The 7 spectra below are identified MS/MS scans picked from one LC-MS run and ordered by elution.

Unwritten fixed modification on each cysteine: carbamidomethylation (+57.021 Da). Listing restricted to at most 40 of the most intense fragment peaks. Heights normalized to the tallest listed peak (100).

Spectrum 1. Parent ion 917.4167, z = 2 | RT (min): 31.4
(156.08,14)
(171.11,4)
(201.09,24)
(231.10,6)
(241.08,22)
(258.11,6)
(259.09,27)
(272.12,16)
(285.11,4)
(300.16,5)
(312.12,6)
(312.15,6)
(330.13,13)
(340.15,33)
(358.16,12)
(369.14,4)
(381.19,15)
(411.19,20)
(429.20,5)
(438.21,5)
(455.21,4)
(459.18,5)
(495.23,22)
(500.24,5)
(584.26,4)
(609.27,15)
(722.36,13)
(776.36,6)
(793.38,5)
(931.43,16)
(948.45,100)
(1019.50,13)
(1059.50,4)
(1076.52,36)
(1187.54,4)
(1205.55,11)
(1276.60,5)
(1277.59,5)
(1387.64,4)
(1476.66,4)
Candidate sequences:
1. EEVAEAEGAPELNGGPQH	0.99
Intensity explained: 91% | Source protein: Peroxisome proliferator-activated receptor delta (PPARD, Q03181) | Organism: Homo sapiens
Marked peaks: y1 at 156.08 | int VA at 171.11 | int AE at 201.09 | a2 at 231.10 | b2-H2O at 241.08 | int AEG at 258.11 | b2 at 259.09 | int AEA at 272.12 | int EVA at 300.16 | int EAE-H2O at 312.12 | int EAE at 330.13 | b3-H2O at 340.15 | b3 at 358.16 | y3 at 381.19 | b4-H2O at 411.19 | b4 at 429.20 | y4 at 438.21 | y5 at 495.23 | y6 at 609.27 | y7 at 722.36 | y9-NH3 at 931.43 | y9 at 948.45 | y10 at 1019.50 | y11-NH3 at 1059.50 | y11 at 1076.52 | y12-H2O at 1187.54 | y12 at 1205.55 | y13 at 1276.60 | y14-H2O at 1387.64 | y15 at 1476.66

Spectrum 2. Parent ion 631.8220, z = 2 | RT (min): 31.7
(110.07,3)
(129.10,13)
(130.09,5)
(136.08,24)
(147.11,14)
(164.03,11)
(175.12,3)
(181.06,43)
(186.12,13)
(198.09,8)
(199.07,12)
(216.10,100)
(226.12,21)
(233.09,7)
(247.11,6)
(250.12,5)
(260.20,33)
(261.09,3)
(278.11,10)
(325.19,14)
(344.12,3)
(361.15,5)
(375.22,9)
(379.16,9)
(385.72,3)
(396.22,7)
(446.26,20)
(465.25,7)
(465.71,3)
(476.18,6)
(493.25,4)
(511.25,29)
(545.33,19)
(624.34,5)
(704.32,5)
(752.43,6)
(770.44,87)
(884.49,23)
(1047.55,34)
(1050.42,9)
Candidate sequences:
1. SQYNPQVADLK	0.99
Intensity explained: 81% | Source protein: Peroxisome proliferator-activated receptor delta (PPARD, Q03181) | Organism: Homo sapiens
Marked peaks: y1-H2O at 129.10 | y1-NH3 at 130.09 | immonium Y at 136.08 | y1 at 147.11 | b2-H2O at 198.09 | b2-NH3 at 199.07 | b2 at 216.10 | int PQ at 226.12 | int YN-CO at 250.12 | y2 at 260.20 | int YN at 278.11 | int PQV at 325.19 | b3-H2O at 361.15 | y3 at 375.22 | b3 at 379.16 | y7++ at 385.72 | int PQVA at 396.22 | y4 at 446.26 | b4-NH3 at 476.18 | int PQVAD at 511.25 | y5 at 545.33 | int PQVADL at 624.34 | y7-H2O at 752.43 | y7 at 770.44 | y8 at 884.49 | y9 at 1047.55

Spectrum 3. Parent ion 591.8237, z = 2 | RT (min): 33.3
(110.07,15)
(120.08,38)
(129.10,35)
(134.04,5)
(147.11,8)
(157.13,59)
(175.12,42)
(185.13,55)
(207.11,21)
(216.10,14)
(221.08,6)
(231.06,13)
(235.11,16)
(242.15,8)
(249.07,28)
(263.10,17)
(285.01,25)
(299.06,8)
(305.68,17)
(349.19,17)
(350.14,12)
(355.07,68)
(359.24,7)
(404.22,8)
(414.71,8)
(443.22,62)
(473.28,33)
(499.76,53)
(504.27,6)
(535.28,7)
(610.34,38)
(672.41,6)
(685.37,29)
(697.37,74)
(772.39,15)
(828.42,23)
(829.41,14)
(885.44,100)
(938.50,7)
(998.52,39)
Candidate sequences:
1. LALGMSHNAIR	0.99
Intensity explained: 62% | Source protein: Peroxisome proliferator-activated receptor delta (PPARD, Q03181) | Organism: Homo sapiens
Marked peaks: immonium H at 110.07 | a2 at 157.13 | y1 at 175.12 | b2 at 185.13 | int ALG at 242.15 | y5++ at 305.68 | y6++ at 349.19 | y3 at 359.24 | y7++ at 414.71 | y8++ at 443.22 | y4 at 473.28 | y9++ at 499.76 | y10++ at 535.28 | y5 at 610.34 | y6 at 697.37 | y7 at 828.42 | y8 at 885.44 | y9 at 998.52

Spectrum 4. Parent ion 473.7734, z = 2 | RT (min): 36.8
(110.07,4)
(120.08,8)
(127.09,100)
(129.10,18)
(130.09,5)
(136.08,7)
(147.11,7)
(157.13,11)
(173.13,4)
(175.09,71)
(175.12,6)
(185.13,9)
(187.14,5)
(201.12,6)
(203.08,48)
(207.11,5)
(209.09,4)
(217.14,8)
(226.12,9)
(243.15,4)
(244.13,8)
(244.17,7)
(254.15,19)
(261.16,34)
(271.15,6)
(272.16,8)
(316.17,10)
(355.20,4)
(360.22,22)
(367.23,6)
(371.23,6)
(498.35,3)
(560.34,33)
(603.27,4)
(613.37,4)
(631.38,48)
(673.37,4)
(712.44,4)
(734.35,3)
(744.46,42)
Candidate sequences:
1. AMLASIVNK	0.99
Intensity explained: 65% | Source protein: Peroxisome proliferator-activated receptor delta (PPARD, Q03181) | Organism: Homo sapiens
Marked peaks: y1-H2O at 129.10 | y1-NH3 at 130.09 | y1 at 147.11 | int LA-CO at 157.13 | int SI-CO at 173.13 | a2 at 175.09 | int LA at 185.13 | int SI at 201.12 | b2 at 203.08 | y2-H2O at 243.15 | y2-NH3 at 244.13 | y2 at 261.16 | y5-NH3++ at 272.16 | b3 at 316.17 | y3 at 360.22 | int ASIV at 371.23 | y5 at 560.34 | y6-H2O at 613.37 | y6 at 631.38 | y7 at 744.46

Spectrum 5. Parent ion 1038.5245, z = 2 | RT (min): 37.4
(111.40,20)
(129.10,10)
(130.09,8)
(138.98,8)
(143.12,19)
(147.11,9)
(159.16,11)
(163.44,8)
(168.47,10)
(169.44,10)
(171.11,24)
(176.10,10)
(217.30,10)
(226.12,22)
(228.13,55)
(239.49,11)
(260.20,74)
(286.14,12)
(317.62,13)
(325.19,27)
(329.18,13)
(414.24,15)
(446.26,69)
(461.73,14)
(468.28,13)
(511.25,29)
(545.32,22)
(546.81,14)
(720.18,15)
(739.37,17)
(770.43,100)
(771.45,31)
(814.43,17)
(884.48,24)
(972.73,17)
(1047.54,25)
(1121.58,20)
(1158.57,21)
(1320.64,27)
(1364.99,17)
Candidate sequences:
1. VAGLTANEGSQYNPQVADLK with an M+1 precursor	0.90
Intensity explained: 64% | Source protein: Peroxisome proliferator-activated receptor delta (PPARD, Q03181) | Organism: Homo sapiens
Marked peaks: y1-H2O at 129.10 | y1-NH3 at 130.09 | a2 at 143.12 | y1 at 147.11 | b2 at 171.11 | int PQ at 226.12 | b3 at 228.13 | y2 at 260.20 | int VAD at 286.14 | int PQV at 325.19 | y4 at 446.26 | int PQVAD at 511.25 | y5 at 545.32 | b8-NH3 at 739.37 | y7 at 770.43 | y8 at 884.48 | y9 at 1047.54 | y10-NH3 at 1158.57

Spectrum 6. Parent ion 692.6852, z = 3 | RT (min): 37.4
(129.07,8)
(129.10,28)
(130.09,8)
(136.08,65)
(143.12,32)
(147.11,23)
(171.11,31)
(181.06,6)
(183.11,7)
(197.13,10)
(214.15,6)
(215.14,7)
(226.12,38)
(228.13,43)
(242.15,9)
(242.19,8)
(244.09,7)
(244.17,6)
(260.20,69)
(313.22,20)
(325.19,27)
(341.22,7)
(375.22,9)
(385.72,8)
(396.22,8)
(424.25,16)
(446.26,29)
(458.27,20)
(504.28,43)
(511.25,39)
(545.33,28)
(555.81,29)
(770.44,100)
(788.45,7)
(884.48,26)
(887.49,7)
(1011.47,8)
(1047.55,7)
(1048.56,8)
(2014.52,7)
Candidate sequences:
1. VAGLTANEGSQYNPQVADLK with an M+1 precursor	0.90
Intensity explained: 83% | Source protein: Peroxisome proliferator-activated receptor delta (PPARD, Q03181) | Organism: Homo sapiens
Marked peaks: int AG at 129.07 | y1-H2O at 129.10 | y1-NH3 at 130.09 | immonium Y at 136.08 | a2 at 143.12 | y1 at 147.11 | b2 at 171.11 | int LT-H2O at 197.13 | int LT at 215.14 | int PQ at 226.12 | b3 at 228.13 | int AGL at 242.15 | y2-H2O at 242.19 | int NE at 244.09 | y2 at 260.20 | a4 at 313.22 | int PQV at 325.19 | b4 at 341.22 | y3 at 375.22 | y7++ at 385.72 | int PQVA at 396.22 | b5-H2O at 424.25 | y4 at 446.26 | int PQVAD at 511.25 | y5 at 545.33 | y7 at 770.44 | y8 at 884.48 | b11-NH3 at 1011.47 | y9 at 1047.55

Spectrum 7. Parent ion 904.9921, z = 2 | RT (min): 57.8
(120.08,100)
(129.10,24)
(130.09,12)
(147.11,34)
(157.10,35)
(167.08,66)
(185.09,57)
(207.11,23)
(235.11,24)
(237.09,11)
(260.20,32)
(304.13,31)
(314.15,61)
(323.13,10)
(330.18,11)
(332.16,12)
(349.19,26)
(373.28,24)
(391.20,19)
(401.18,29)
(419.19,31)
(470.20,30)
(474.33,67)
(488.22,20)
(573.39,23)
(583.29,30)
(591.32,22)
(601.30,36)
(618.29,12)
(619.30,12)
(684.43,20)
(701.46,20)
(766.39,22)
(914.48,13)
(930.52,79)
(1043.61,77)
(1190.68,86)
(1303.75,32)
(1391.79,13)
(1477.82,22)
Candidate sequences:
1. PSFSSLFLNDQVTLLK	0.99
Intensity explained: 84% | Source protein: Peroxisome proliferator-activated receptor delta (PPARD, Q03181) | Organism: Homo sapiens
Marked peaks: immonium F at 120.08 | y1-H2O at 129.10 | y1-NH3 at 130.09 | y1 at 147.11 | a2 at 157.10 | b2-H2O at 167.08 | b2 at 185.09 | int SF-CO at 207.11 | int SF at 235.11 | y2 at 260.20 | b3-H2O at 314.15 | b3 at 332.16 | y3 at 373.28 | a4 at 391.20 | b4-H2O at 401.18 | b4 at 419.19 | y4 at 474.33 | b5-H2O at 488.22 | y5 at 573.39 | a6 at 591.32 | b6-H2O at 601.30 | b6 at 619.30 | y6-NH3 at 684.43 | y6 at 701.46 | y8 at 930.52 | y9 at 1043.61 | y10 at 1190.68 | y11 at 1303.75 | y13 at 1477.82

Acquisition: Organism of origin: Homo sapiens. Frag. method: HCD.